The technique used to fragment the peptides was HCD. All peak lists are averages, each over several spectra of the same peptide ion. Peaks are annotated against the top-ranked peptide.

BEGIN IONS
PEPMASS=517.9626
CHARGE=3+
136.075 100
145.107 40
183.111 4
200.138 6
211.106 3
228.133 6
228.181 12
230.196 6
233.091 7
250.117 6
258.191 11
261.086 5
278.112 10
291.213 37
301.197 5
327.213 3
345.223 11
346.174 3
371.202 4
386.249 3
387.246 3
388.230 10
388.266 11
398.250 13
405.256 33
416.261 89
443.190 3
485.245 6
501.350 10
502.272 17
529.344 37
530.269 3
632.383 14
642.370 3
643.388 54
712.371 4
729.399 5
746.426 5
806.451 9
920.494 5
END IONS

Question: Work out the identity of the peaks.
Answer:
136.075: Y immonium
145.107: cleaved tag
200.138: int IN-CO
228.133: int IN
230.196: a1
250.117: int NY-CO
258.191: b1
278.112: int NY
291.213: y1
327.213: b2-H2O
345.223: b2
387.246: y2-H2O
388.230: y2-NH3
388.266: a3
398.250: b3-H2O
405.256: y2
416.261: b3
501.350: a4
502.272: y3-NH3
529.344: b4
632.383: y4
643.388: b5
729.399: y5-NH3
746.426: y5
806.451: b6
920.494: b7

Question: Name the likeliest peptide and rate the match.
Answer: (itraq4)-ISAINYNLNNK(itraq4), confident

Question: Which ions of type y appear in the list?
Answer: y1, y2, y4 and y5.

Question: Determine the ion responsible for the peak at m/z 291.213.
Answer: For m/z 291.213, the assignment is y1: the last residue (K), charge 1+.

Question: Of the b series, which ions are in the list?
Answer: b1, b2, b3, b4, b5, b6 and b7.